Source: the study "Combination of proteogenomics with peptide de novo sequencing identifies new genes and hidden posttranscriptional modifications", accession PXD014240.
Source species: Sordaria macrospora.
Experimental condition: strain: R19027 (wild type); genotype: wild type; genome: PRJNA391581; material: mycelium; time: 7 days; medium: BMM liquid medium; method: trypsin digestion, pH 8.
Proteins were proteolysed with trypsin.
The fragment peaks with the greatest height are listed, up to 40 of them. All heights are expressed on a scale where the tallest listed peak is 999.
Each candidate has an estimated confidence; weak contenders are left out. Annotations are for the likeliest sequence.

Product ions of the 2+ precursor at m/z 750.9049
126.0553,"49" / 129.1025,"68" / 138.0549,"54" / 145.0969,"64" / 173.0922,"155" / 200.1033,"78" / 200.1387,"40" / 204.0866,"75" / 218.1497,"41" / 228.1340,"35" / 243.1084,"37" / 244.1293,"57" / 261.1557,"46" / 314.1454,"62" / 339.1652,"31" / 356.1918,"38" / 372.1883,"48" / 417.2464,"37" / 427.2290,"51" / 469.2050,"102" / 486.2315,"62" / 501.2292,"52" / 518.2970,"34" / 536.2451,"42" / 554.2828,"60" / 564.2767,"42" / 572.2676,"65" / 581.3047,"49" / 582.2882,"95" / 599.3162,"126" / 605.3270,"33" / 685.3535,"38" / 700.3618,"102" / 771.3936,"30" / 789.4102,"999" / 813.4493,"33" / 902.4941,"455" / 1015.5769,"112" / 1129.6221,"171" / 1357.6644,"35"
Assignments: 218.1497 y(2) | 417.2464 y(5) | 518.2970 y(6) | 605.3270 y(7) | 789.4102 y(9) | 902.4941 y(10) | 1015.5769 y(11) | 1129.6221 y(12) | 173.0922 b(2) | 244.1293 b(3) | 372.1883 b(4) | 486.2315 b(5) | 599.3162 b(6) | 200.1387 y(2)-H2O | 771.3936 y(9)-H2O | 469.2050 b(5)-NH3 | 581.3047 b(6)-H2O | 582.2882 b(6)-NH3 | 145.0969 a(2) | 200.1033 internal-AQ | 228.1340 internal-NI | 243.1084 internal-QN | 314.1454 internal-AQN | 356.1918 internal-QNI | 427.2290 internal-AQNI | 501.2292 internal-PSSTGA
Suggested sequence: TAAQNIIPSSTGAAKA (prob. 99%)
Mods: none | Elemental formula: C63H109N19O23 | Monoisotopic mass: 1499.7944 Da | Organism: Sordaria macrospora | Measured neutral mass: 1499.795 Da | Specificity: one end was not made by the enzyme | Order not shown by the fragments: T1-A2, P8-S9, G12-A14, K15-A16